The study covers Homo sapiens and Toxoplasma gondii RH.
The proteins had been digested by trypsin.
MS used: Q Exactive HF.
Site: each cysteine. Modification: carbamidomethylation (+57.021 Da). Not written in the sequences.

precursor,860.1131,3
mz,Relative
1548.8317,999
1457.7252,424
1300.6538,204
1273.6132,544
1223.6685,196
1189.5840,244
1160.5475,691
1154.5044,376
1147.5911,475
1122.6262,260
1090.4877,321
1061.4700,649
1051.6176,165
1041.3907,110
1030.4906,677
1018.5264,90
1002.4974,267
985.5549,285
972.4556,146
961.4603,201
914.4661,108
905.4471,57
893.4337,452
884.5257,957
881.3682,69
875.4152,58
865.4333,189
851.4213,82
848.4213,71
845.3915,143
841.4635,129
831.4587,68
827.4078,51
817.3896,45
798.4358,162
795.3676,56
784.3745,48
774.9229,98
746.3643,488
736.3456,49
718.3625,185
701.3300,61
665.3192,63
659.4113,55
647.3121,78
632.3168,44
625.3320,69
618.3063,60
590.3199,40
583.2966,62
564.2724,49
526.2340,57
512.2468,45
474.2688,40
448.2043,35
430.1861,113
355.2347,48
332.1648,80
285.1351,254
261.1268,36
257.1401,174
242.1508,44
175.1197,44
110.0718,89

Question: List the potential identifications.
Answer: HFYGLQFHPEVTHTPQGTQLLK
How sure: secure
Also possible: n/a

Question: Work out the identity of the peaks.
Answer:
mz,ion
110.0718,H immonium
242.1508,int LQ
257.1401,a2
285.1351,b2
355.2347,int QLL
430.1861,b3-H2O
448.2043,b3
512.2468,int PQGTQ
564.2724,b9²⁺
618.3063,b5
625.3320,int PQGTQL
659.4113,y6
746.3643,b6
774.9229,y14²⁺
865.4333,a7
875.4152,b7-H2O
884.5257,y8
893.4337,b7
985.5549,y9
1002.4974,a8
1030.4906,b8
1122.6262,y10
1147.5911,y20²⁺
1223.6685,y11
1548.8317,y14

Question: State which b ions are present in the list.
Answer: b2, b3, b5, b6, b7, b8 and b9.

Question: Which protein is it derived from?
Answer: GMP synthase [glutamine-hydrolyzing] (BN1205_025130, A0A0F7UX22, Toxoplasma gondii), residues 214 to 235 (shared; other genes: 1).

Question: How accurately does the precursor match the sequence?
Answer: Taking 860.1116 as the calculated m/z, the error equals +1.8 ppm.

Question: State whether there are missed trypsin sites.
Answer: Zero missed sites.